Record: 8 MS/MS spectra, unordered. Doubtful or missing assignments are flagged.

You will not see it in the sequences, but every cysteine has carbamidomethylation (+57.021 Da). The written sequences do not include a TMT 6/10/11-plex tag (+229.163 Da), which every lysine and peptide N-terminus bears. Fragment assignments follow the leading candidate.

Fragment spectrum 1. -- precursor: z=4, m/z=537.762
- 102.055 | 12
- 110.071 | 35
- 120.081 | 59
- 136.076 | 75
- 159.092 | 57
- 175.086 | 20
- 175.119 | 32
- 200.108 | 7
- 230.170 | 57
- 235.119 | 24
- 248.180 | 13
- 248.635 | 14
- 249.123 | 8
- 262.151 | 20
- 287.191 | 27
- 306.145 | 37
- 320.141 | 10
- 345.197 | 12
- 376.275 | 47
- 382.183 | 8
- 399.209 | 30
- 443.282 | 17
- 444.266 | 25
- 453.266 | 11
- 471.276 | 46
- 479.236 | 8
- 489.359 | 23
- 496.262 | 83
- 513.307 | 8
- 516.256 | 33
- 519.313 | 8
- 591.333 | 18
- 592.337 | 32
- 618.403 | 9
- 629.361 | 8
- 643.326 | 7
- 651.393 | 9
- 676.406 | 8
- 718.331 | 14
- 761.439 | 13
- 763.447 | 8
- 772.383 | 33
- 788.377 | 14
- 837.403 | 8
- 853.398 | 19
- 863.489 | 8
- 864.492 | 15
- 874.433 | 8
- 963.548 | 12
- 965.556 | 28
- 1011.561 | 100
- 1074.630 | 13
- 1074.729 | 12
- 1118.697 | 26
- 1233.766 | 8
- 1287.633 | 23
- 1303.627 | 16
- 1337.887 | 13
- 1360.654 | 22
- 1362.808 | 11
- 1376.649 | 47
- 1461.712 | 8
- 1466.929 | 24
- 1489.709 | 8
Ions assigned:
175.119,y1
262.151,y2
399.209,y3
200.108,y3^2
496.262,y4
248.635,y4^2
1376.649,y10
287.191,b1
471.276,b3
772.383,b5
1287.633,b9
1489.709,b10
382.183,y3-NH3
479.236,y4-NH3
453.266,b3-H2O
443.282,a3
1461.712,a10
235.119,PH internal
516.256,DPFR internal
718.331,PFRDW(ox) internal
110.071,imm. H
120.081,imm. F
136.076,imm. Y
159.092,imm. W
230.170,cleaved tag
Best hit: GPSWDPFRDW(ox)YPHSR - very low, 30%; else GPSWDP(ox)FRDWYPHSR - very low, 30%; else GPSW(ox)DPFRDWYPHSR - very low, 10%
The site of the modification is ambiguous.

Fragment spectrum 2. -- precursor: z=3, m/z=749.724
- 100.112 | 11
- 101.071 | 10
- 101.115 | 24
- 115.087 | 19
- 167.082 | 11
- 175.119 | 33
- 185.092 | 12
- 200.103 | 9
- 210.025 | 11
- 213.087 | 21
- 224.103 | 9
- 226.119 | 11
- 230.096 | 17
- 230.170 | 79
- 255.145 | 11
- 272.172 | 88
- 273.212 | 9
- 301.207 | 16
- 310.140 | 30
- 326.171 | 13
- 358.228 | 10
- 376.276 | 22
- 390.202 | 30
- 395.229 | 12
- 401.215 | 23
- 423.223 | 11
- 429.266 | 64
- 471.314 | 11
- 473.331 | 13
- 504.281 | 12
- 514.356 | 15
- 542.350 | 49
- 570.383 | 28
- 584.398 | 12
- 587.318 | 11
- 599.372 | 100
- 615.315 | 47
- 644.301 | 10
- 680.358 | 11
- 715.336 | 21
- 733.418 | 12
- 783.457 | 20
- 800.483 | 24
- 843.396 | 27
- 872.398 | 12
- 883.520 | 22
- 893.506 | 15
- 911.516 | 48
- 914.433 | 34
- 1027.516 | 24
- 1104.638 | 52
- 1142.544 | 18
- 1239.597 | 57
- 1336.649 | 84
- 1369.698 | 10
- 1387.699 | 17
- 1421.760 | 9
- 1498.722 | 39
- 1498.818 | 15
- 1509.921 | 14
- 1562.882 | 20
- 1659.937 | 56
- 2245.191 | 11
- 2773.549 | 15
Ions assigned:
175.119,y1
272.172,y2
401.215,y3
644.301,y5
715.336,y6
843.396,y7
914.433,y8
1027.516,y9
1142.544,y10
1239.597,y11
1336.649,y12
301.207,b1
429.266,b2
542.350,b3
599.372,b4
783.457,b6
911.516,b7
255.145,y2-NH3
893.506,b7-H2O
273.212,a1
514.356,a3
883.520,a7
167.082,PS-H2O internal
185.092,PS internal
200.103,AQ internal
213.087,PD internal
226.119,QP internal
310.140,PPD internal
326.171,PDL internal
423.223,PPDL internal
101.071,imm. Q
230.170,cleaved tag
Best hit: AQLGPSQPPDLAQAQDEPR - very high, 99%
Calculated mass: 2246.1494 Da
Taxon: Homo sapiens
Order not shown by the fragments: P5-S6, Q15-D16

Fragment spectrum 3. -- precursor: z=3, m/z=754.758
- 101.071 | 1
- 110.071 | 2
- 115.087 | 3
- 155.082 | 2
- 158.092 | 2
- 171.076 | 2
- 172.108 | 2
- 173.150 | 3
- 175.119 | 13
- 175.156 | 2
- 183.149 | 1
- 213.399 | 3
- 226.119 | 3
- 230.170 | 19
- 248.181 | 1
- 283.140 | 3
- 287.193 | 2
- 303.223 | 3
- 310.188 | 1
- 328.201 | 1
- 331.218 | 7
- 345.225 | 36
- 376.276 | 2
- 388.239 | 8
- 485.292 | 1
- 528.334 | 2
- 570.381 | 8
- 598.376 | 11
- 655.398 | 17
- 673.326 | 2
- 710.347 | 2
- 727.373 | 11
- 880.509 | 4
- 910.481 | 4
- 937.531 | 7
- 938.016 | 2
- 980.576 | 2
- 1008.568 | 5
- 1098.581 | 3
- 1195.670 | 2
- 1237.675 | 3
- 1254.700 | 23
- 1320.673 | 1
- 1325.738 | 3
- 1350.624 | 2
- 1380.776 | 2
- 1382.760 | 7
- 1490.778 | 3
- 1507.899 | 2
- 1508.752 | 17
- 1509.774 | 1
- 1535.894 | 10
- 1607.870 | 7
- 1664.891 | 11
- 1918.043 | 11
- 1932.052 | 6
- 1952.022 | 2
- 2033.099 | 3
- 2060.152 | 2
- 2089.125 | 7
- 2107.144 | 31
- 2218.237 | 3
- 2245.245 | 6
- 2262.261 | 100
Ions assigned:
175.119,y1
345.225,y3
727.373,y7
1254.700,y10
1325.738,y11
1382.760,y12
1607.870,y14
1664.891,y15
938.016,y17^2
1932.052,y18
331.218,b1
388.239,b2
485.292,b3
598.376,b4
655.398,b5
880.509,b7
937.531,b8
1008.568,b9
1535.894,b12
1918.043,b16
158.092,y1-NH3
328.201,y3-NH3
710.347,y7-NH3
1237.675,y10-NH3
303.223,a1
570.381,a4
980.576,a9
1507.899,a12
2262.261,precursor
155.082,GP internal
171.076,P(ox)G internal
226.119,PQ internal
283.140,GPQ internal
528.334,P(ox)GK internal
101.071,imm. Q
230.170,cleaved tag
Best hit: TGPIGPQGAP(ox)GKP(ox)GPDGLR - moderate, 70%

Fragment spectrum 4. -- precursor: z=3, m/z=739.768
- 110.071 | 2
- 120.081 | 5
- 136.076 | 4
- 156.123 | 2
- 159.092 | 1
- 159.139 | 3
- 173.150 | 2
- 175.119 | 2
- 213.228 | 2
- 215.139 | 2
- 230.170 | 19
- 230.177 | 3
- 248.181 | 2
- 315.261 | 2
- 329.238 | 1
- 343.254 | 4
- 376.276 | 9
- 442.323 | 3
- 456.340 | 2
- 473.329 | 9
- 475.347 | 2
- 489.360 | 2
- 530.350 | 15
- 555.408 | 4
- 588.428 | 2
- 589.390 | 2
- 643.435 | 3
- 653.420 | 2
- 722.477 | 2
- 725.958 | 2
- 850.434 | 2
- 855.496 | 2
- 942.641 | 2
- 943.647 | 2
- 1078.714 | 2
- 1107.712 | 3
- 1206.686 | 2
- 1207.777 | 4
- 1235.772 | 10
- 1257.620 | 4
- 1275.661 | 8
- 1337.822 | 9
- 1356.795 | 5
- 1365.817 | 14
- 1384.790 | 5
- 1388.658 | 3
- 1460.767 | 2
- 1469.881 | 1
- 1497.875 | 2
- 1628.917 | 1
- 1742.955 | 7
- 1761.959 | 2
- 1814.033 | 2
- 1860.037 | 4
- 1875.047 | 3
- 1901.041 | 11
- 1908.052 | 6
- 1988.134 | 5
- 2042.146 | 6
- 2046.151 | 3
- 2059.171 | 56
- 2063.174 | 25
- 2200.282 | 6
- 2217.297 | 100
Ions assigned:
376.276,y1
475.347,y2
589.390,y3
1275.661,y8
1761.959,y10
1875.047,y11
343.254,b1
456.340,b2
942.641,b4
1384.790,b7
1497.875,b8
1628.917,b9
1742.955,b10
315.261,a1
1356.795,a7
1469.881,a8
2217.297,precursor
136.076,imm. Y
230.170,cleaved tag
943.647,b4+i
Best hit: LLKEYQELMNVK plus a sodium ion in place of a proton (+21.982 Da), site not determined - low, 40%

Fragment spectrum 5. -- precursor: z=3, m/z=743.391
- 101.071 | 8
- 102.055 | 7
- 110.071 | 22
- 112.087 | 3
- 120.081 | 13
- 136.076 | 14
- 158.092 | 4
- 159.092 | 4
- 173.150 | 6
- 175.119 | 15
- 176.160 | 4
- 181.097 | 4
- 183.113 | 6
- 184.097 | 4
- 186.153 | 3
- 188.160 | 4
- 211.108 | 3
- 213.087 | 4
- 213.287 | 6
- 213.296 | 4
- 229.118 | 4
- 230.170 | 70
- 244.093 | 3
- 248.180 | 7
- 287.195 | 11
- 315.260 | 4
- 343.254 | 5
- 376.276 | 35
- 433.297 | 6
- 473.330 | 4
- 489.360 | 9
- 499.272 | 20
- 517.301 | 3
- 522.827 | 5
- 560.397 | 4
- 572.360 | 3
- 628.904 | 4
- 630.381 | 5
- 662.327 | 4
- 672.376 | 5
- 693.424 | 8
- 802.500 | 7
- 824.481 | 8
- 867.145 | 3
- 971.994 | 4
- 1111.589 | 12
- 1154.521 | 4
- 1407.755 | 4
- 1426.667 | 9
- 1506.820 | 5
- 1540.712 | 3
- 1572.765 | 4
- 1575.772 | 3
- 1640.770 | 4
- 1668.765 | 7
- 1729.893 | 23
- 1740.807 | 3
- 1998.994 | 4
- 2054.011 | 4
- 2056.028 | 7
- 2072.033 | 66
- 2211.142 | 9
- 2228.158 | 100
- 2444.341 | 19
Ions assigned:
376.276,y1
489.360,y2
560.397,y3
802.500,y5
1111.589,y8
1729.893,y14
287.195,b1
499.272,b3
1426.667,b12
1540.712,b13
1668.765,b14
1640.770,a14
2228.158,precursor
101.071,imm. Q
102.055,imm. E
120.081,imm. F
230.170,cleaved tag
Best hit: GPDGLTAFEATDNQAIK with a sodium ion in place of a proton (+21.982 Da); the site is not settled - high, 90%
Taxon: Homo sapiens

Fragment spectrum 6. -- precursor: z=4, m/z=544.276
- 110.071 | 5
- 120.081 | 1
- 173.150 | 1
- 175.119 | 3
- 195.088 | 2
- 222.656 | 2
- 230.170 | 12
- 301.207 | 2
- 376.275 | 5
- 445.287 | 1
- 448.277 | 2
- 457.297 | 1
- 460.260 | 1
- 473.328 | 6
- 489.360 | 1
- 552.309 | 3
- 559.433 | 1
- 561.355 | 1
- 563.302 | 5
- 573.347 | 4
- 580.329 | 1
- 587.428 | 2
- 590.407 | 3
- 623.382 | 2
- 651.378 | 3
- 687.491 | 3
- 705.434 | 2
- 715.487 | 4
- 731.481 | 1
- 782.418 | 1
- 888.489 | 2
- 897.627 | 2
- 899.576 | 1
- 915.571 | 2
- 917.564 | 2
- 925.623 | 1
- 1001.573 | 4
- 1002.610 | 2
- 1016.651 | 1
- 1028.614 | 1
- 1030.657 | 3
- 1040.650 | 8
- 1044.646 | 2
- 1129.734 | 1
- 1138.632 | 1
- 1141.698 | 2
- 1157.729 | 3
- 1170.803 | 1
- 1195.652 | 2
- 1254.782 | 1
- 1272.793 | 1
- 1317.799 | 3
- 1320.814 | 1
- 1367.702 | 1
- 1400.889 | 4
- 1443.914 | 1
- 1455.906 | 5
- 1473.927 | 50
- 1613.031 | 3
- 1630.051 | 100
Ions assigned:
175.119,y1
222.656,y3^2
573.347,y4
888.489,y7
1001.573,y8
1138.632,y9
1195.652,y10
1367.702,y12
301.207,b1
448.277,b2
563.302,b3
110.071,imm. H
120.081,imm. F
230.170,cleaved tag
Best hit: AFDQDGDGHITVDELRR isolated at M+1 - high, 90%
Calculated mass: 2172.0762 Da
Taxon: Homo sapiens
Order not shown by the fragments: Q4-D5, G6-D7, T11-D13, L15-R16

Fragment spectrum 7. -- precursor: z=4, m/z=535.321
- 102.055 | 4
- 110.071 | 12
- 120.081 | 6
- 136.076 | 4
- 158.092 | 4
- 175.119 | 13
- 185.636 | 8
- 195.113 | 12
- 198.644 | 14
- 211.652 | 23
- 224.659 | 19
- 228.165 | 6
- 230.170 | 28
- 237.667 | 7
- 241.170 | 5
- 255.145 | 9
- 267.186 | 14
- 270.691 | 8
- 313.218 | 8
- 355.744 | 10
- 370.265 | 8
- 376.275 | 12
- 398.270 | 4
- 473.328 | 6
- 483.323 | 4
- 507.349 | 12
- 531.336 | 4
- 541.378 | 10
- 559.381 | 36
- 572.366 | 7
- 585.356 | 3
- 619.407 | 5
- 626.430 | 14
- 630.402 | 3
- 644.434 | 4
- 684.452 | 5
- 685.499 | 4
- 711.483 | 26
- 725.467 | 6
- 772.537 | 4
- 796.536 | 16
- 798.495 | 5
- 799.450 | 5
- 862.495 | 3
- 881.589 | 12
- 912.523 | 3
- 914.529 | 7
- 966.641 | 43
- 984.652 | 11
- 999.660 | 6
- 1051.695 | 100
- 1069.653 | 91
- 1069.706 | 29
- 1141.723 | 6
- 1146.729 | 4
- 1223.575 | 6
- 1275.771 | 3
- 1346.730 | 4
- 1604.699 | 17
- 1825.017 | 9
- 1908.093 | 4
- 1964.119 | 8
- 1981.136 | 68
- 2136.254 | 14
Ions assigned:
175.119,y1
619.407,y3
862.495,y5
999.660,b5
1146.729,b6
1275.771,b7
158.092,y1-NH3
102.055,imm. E
120.081,imm. F
230.170,cleaved tag
Best hit: LLKEGFENESKR isolated at M+1 - moderate, 75%

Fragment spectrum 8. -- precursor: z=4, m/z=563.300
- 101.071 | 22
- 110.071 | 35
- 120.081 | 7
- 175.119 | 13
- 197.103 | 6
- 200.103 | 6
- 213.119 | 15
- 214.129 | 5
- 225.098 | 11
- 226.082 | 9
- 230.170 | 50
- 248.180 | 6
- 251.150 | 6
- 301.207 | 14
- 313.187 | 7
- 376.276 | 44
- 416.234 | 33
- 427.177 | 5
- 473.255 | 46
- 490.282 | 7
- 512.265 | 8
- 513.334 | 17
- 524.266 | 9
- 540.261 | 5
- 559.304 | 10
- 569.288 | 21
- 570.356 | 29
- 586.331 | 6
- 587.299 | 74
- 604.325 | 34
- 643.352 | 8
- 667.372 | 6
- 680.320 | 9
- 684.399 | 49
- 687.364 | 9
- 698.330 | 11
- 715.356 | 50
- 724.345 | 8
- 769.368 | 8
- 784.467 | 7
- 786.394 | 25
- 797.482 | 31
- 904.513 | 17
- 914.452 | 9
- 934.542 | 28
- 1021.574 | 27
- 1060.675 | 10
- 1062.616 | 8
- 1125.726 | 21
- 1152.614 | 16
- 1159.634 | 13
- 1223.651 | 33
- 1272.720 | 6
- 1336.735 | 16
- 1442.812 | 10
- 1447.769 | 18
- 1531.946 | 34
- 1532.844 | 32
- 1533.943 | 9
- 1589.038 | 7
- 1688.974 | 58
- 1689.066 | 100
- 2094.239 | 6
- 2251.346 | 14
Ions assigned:
376.276,y1
513.334,y2
570.356,y3
684.399,y4
797.482,y5
934.542,y6
1021.574,y7
1152.614,y8
1223.651,y9
1336.735,y10
301.207,b1
416.234,b2
473.255,b3
587.299,b4
715.356,b5
786.394,b6
914.452,b7
667.372,y4-NH3
1447.769,y11-NH3
569.288,b4-H2O
698.330,b5-NH3
769.368,b6-NH3
559.304,a4
687.364,a5
197.103,SH-CO internal
200.103,QA internal
225.098,SH internal
251.150,HL internal
313.187,AQL internal
427.177,AMSH internal
101.071,imm. Q
110.071,imm. H
230.170,cleaved tag
Best hit: ADGNQAQLAMSHLNGHK - very high, 99%
Calculated mass: 2249.1741 Da
Taxon: Homo sapiens
Order not shown by the fragments: none

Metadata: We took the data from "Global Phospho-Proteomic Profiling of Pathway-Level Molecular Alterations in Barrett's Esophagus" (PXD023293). This one is from Homo sapiens. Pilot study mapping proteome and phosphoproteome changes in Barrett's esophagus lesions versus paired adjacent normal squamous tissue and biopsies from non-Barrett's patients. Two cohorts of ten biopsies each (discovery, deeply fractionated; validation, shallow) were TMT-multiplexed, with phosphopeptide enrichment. For digestion, trypsin was used. Acquisition was done on Q Exactive HF-X. Processing: isotope clusters collapsed and converted to charge 1; other peaks left as measured.